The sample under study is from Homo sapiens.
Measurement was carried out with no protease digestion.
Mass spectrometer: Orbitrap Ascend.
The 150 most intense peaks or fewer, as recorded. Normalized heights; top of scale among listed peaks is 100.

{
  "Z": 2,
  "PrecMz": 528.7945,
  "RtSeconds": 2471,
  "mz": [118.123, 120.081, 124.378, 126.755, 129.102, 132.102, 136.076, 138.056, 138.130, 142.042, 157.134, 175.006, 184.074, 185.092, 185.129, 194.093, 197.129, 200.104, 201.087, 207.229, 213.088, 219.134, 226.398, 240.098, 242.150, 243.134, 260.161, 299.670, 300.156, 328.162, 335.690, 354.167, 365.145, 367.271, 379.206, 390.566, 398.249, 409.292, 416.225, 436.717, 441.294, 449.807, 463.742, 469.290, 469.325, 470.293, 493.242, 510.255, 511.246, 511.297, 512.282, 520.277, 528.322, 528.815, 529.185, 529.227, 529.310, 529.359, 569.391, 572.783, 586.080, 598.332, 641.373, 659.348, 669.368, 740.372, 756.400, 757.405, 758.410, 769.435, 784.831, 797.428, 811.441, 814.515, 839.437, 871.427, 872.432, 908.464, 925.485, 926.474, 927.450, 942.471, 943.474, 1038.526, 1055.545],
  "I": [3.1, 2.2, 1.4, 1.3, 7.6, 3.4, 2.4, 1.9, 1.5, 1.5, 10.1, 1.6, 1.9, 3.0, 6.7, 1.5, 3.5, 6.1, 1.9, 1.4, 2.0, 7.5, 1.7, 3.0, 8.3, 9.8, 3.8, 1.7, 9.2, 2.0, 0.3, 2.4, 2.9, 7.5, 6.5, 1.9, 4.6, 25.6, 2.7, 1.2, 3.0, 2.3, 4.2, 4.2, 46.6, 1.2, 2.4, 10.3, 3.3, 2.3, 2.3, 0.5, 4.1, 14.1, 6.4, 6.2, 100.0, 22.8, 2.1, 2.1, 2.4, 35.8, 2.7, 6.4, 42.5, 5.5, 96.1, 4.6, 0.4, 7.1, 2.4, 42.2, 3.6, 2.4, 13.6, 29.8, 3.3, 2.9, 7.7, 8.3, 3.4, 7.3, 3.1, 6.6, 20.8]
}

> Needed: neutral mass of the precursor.
Taking the proton mass 1.00728 off the m/z and then multiplying by 2 gives 1055.574 Da.

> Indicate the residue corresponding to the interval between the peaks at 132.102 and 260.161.
Observed 128.059, residue mass 128.059, matched to glutamine (Q).

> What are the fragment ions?
132.102 → y1
260.161 → y2
398.249 → b3
469.290 → b4
598.332 → b5
299.670 → b5 2+
669.368 → b6
797.428 → b7
925.485 → b8
242.150 → y2-H2O
243.134 → y2-NH3
908.464 → b8-NH3
441.294 → a4
641.373 → a6
769.435 → a7
520.277 → precursor-NH3 2+
328.162 → AQQ internal
470.293 → b4 isotope

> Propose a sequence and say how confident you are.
{"RLQAEAQQL": 0.99}
Likely interfering peptide: LADPENRQL/2 at m/z 528.28, with b2 185.129, b3 300.156, y5 659.348, y6 756.400, y7 871.427, y8 942.471